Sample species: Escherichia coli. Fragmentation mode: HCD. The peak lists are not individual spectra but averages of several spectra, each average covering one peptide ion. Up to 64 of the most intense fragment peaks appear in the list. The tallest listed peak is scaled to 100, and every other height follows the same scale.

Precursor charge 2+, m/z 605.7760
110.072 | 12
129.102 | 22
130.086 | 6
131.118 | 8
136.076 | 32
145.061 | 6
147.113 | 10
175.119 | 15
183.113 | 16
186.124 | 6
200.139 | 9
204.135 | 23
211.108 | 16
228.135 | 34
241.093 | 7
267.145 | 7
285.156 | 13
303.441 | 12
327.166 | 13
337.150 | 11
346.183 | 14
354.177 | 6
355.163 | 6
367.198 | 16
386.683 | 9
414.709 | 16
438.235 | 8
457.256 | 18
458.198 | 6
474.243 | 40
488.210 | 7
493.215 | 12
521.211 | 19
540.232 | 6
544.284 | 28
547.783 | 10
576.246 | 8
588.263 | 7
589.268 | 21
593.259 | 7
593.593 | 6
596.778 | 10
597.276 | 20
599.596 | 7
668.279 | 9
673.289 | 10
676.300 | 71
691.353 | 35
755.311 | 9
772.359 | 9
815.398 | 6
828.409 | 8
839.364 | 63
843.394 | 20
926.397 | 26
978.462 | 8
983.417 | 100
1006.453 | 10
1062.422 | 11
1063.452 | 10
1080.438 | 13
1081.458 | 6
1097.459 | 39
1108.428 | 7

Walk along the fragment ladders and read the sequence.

The 2+ precursor at m/z 605.7760 corresponds to a neutral mass of 1209.537 Da.

In the y series, reading runs from the C-terminus and begins at water plus a proton (19.018):
y1 175.119: +156.101 = R
y3 346.183: +171.064 = possibly G + N (order not shown)
y4 474.243: +128.060 = Q
y5 589.268: +115.025 = D
y6 676.300: +87.032 = S
y7 839.364: +163.064 = Y
y8 926.397: +87.033 = S
y9 983.417: +57.020 = G
y10 1097.459: +114.042 = N
Step from the last y ion to MH+: 113.09 = L/I

b series | from N-terminus | start H+ (1.007):
b2 228.135: +227.128 = possibly A + R, or L/I + N, or Q + V (order not shown)
b3 285.156: +57.021 = G

Partial sequence: LNGSYSDQ{171.064}R. Mass does not tell L from I, so L stands for either.

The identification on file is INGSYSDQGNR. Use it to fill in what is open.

Gap 171.064 -> GN (171.064)
The whole peptide comes to 1209.537 Da, against 1209.537 measured.

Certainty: firm, 99%
Annotated peaks:
983.417	y9
676.300	y6
839.364	y7
474.243	y4
1097.459	y10
228.135	b2
136.076	imm(Y)
926.397	y8
589.268	y5
211.108	b2-NH3
175.119	y1
346.183	y3
285.156	b3
1080.438	y10-NH3
200.139	a2
267.145	b3-H2O
355.163	b4-NH3
1081.458	y10-NH3 M+1
354.177	b4-H2O
145.061	int. GS
540.232	y10-H2O(2+)